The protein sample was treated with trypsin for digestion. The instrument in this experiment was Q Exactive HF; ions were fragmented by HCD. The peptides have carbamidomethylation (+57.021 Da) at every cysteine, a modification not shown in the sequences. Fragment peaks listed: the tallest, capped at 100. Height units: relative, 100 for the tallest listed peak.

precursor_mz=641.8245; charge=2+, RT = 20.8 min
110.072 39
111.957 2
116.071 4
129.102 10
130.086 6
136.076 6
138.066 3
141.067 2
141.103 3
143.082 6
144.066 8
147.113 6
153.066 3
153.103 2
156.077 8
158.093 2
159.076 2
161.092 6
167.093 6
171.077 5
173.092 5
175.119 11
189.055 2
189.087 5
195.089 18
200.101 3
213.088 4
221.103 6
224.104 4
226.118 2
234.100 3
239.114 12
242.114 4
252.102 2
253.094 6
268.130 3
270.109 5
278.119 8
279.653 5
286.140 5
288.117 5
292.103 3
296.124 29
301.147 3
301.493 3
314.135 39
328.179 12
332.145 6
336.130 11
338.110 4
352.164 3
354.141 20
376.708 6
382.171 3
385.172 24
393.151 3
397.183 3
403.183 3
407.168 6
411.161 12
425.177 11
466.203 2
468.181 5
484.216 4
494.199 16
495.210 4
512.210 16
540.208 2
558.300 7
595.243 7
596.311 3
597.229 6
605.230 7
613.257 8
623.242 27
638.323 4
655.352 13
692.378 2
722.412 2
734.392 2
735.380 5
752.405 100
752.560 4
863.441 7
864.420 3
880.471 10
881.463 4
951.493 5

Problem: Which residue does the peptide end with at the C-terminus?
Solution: The residue is arginine (R).

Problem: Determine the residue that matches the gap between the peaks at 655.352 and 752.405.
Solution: Observed 97.053, residue mass 97.053, matched to proline (P).

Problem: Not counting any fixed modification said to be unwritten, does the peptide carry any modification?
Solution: Yes, record acetylation on the N-terminus.

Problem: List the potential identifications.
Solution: (ac)-TSTAQPPPASGAR
Probability correct: 99%

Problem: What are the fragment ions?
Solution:
  116.07 a1
  144.07 b1
  158.09 y1-NH3
  175.12 y1
  213.09 b2-H2O
  279.65 y6²⁺
  314.14 b3-H2O
  328.18 y7²⁺
  332.15 b3
  376.71 y8²⁺
  385.17 b4-H2O
  403.18 b4
  558.30 y6
  638.32 y7-NH3
  655.35 y7
  734.39 y8-H2O
  735.38 y8-NH3
  752.41 y8
  863.44 y9-NH3
  880.47 y9
  951.49 y10

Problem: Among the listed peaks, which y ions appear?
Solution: y1, y6, y7, y8, y9 and y10.